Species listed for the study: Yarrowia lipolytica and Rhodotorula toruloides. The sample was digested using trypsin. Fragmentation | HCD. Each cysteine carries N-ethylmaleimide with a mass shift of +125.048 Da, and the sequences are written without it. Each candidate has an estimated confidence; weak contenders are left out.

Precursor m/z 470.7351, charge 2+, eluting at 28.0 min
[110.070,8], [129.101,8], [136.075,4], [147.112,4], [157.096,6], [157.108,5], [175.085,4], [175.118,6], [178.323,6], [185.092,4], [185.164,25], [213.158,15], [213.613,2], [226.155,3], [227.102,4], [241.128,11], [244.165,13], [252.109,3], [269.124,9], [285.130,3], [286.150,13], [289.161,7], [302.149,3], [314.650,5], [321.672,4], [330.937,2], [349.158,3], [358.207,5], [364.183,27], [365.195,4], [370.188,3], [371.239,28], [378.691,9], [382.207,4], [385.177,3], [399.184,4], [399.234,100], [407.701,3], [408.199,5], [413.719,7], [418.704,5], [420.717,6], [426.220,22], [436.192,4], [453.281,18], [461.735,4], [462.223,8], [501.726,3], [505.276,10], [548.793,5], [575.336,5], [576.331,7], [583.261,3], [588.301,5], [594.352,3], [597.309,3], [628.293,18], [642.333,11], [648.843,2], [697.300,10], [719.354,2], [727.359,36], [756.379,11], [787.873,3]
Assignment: SPNHFNPK
ID confidence: 99%
Bond coverage: 6 of 7 | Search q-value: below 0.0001 | Precursor neutral mass: 939.456 Da | Peptide ends: one end was not made by the enzyme | Order taken from the database: S1-P2
Peak labels:
y1 147.11
y2 244.17
y3 358.21
y4 505.28
y5 642.33
y5++ 321.67
y6 756.38
y6++ 378.69
b2 185.09
b4 436.19
b5 583.26
b6 697.30
b6++ 349.16
y1-H2O 129.10
y2-H2O 226.16
y7-NH3++ 418.70
a2 157.10
a4 408.20
prec-H2O++ 461.74
prec-NH3++ 462.22
imm(H) 110.07